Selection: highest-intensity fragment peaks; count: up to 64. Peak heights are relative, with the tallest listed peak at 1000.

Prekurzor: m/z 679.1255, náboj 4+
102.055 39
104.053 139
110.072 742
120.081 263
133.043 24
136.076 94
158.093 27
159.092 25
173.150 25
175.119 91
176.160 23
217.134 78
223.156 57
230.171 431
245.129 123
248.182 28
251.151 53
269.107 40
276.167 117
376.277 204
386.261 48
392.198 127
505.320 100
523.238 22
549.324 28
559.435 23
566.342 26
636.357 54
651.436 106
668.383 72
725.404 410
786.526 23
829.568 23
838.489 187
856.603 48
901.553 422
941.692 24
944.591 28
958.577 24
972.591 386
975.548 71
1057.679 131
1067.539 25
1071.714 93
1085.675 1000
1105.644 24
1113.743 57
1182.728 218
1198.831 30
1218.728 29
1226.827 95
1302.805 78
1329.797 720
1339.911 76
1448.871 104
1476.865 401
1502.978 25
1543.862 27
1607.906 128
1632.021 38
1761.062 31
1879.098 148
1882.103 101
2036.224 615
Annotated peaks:
mz,ion
376.28,y1
505.32,y2
668.38,y3
725.40,y4
838.49,y5
975.55,y6
786.53,b3
901.55,b4
972.59,b5
1085.68,b6
1182.73,b7
1329.80,b8
1476.87,b9
1607.91,b10
559.44,a1
944.59,a5
1057.68,a6
1448.87,a9
217.13,internal PF-CO
223.16,internal HL-CO
245.13,internal PF
251.15,internal HL
269.11,internal MH
392.20,internal PFF
523.24,internal PFFM
102.06,Imm-E
104.05,Imm-M
110.07,Imm-H
120.08,Imm-F
136.08,Imm-Y
230.17,intact tag
Assignment: [TMT6plex]-K[TMT6plex]AQDALPFFMMHLGYEK[TMT6plex] [almost certain]
Mods: a TMT 6/10/11-plex tag on the N-terminus, a TMT 6/10/11-plex tag on K1 and a TMT 6/10/11-plex tag on K17; Calculated mass: 2712.4740 Da; Error: -0.4 ppm; Order not shown by the fragments: K1-Q3

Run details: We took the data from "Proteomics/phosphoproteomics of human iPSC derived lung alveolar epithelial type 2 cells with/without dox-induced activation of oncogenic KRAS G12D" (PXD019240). The sample originates from Homo sapiens. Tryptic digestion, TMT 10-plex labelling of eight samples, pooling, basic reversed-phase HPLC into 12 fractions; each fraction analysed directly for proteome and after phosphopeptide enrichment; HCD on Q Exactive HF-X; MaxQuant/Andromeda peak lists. Recorded for this sample: strain: iPSC line with NKX2-1 GFP and SFTPC tdTomato reporters; material: iPSC-derived alveolar epithelial type 2 cells; genotype: doxycycline-inducible KRAS G12D in AAVS1; extract: whole proteome; tmt mix: doxycycline vs vehicle. Proteolysis was carried out with trypsin. Measured on Q Exactive HF-X. Note that fragments of known charge are reported as if singly charged.